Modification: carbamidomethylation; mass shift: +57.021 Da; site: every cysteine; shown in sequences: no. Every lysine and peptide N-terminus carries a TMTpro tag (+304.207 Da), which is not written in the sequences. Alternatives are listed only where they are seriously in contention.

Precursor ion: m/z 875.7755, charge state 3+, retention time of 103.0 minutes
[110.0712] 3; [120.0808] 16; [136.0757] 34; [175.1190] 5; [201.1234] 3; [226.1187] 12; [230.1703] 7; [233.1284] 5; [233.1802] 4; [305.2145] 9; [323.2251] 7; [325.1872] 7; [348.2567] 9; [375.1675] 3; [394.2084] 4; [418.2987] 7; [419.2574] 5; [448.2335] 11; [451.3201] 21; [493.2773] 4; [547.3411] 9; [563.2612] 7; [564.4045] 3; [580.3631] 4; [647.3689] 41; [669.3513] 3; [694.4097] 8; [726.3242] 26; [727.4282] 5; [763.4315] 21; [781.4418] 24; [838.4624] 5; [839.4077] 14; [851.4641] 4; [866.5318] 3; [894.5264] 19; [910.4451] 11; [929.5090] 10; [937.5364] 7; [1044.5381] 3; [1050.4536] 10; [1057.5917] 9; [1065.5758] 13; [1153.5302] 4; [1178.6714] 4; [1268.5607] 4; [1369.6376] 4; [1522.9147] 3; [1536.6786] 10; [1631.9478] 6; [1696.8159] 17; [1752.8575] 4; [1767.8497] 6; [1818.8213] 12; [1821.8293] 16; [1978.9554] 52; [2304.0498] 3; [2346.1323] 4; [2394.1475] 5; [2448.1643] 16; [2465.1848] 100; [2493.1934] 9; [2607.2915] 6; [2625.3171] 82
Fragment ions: {"y1": 451.3201, "y2": 580.3631, "y3": 727.4282, "y5": 929.5090, "y6": 1044.5381, "y14": 1978.9554, "b1": 419.2574, "b3": 647.3689, "b9": 1369.6376, "b12": 1696.8159, "b13": 1767.8497, "parent": 2625.3171, "F immonium": 120.0808, "cleaved tag": 305.2145}
Best match: NLDPEQMSQVLDAMFEK with a sodium ion in place of a proton (+21.982 Da) (unlocalised) - high

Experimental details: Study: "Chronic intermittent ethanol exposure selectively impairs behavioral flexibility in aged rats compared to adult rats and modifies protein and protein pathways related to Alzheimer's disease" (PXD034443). The analysed material came from Rattus norvegicus. Sample conditions: material: hippocampus; time: aged (70 weeks old at start); tmt mix: ethanol gavage and water gavage rats; fraction: 6. The protease used was trypsin. The mass spectrometer used for acquisition was Q Exactive HF.